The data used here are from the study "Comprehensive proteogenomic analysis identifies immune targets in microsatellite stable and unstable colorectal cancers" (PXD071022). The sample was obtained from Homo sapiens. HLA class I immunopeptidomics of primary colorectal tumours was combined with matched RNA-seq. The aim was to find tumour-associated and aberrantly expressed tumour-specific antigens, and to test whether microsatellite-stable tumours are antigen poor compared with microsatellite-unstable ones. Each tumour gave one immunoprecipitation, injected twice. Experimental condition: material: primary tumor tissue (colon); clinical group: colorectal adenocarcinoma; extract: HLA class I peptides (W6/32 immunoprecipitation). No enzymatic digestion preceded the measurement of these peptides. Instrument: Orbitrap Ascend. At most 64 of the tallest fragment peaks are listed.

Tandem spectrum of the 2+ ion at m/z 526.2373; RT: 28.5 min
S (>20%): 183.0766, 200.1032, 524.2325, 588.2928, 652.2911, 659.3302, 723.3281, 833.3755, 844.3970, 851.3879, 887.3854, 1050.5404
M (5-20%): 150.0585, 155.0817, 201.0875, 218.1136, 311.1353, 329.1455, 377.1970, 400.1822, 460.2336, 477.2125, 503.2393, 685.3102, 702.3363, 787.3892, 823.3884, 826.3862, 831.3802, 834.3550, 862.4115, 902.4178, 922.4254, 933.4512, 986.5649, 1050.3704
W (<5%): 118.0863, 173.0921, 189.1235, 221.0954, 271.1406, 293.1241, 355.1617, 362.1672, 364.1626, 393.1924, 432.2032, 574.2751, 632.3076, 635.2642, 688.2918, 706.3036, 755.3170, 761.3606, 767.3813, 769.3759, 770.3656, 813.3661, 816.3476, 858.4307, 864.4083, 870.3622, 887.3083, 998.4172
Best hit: [Acetyl]-SAQAQM[Oxidation]RAM (0.99)
Mass error: +1.3 ppm
Matched intensity: 65%
Backbone bonds with an ion: 8 of 8
Fragment ions:
150.0585  y1
221.0954  y2
377.1970  y3
524.2325  y4
652.2911  y5
723.3281  y6
362.1672  y6(2+)
851.3879  y7
922.4254  y8
201.0875  b2
329.1455  b3
400.1822  b4
831.3802  b7
902.4178  b8
460.2336  y4-CH4SO
588.2928  y5-CH4SO
635.2642  y5-NH3
659.3302  y6-CH4SO
706.3036  y6-NH3
787.3892  y7-CH4SO
834.3550  y7-NH3
858.4307  y8-CH4SO
183.0766  b2-H2O
311.1353  b3-H2O
767.3813  b7-CH4SO
813.3661  b7-H2O
173.0921  a2
200.1032  internal AQ
271.1406  internal AQA
432.2032  internal QM[Oxidation]R
503.2393  internal AQM[Oxidation]R